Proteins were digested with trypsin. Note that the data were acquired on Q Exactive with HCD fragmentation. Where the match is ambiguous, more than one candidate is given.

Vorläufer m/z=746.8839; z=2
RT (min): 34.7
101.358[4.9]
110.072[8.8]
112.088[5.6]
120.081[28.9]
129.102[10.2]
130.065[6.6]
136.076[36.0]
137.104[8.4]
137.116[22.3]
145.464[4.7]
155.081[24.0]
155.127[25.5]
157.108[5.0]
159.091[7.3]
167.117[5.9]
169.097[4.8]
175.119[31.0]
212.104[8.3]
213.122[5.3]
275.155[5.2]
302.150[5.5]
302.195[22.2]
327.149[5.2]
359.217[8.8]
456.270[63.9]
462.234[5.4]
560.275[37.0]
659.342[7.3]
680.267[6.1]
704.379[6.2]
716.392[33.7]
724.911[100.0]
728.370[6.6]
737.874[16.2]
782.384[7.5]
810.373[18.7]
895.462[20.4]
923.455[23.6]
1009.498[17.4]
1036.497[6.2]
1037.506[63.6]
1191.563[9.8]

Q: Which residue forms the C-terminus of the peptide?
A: K (lysine).

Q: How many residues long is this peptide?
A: A total of 13 residues.

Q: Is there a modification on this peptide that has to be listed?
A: Yes. Present: a heavy SILAC label on R1, carbamidomethylation on C2 and a heavy SILAC label on K13.

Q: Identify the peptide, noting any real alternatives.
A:
1) R[+10.0083]C[+57.0215]PGESLINPGFK[+8.0142]	highly likely, 90%

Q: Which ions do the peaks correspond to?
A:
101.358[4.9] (?)
110.072[8.8] (?)
112.088[5.6] (?)
120.081[28.9] (immonium F)
129.102[10.2] (?)
130.065[6.6] (?)
136.076[36.0] (?)
137.104[8.4] (?)
137.116[22.3] (y1-H2O)
145.464[4.7] (?)
155.081[24.0] (?)
155.127[25.5] (y1)
157.108[5.0] (?)
159.091[7.3] (?)
167.117[5.9] (?)
169.097[4.8] (?)
175.119[31.0] (?)
212.104[8.3] (?)
213.122[5.3] (?)
275.155[5.2] (?)
302.150[5.5] (internal PGF)
302.195[22.2] (y2)
327.149[5.2] (b2)
359.217[8.8] (y3)
456.270[63.9] (y4)
462.234[5.4] (b8++)
560.275[37.0] (?)
659.342[7.3] (?)
680.267[6.1] (b6-NH3)
704.379[6.2] (?)
716.392[33.7] (?)
724.911[100.0] (?)
728.370[6.6] (?)
737.874[16.2] (precursor-H2O++)
782.384[7.5] (a7)
810.373[18.7] (b7)
895.462[20.4] (a8)
923.455[23.6] (b8)
1009.498[17.4] (?)
1036.497[6.2] (?)
1037.506[63.6] (b9)
1191.563[9.8] (?)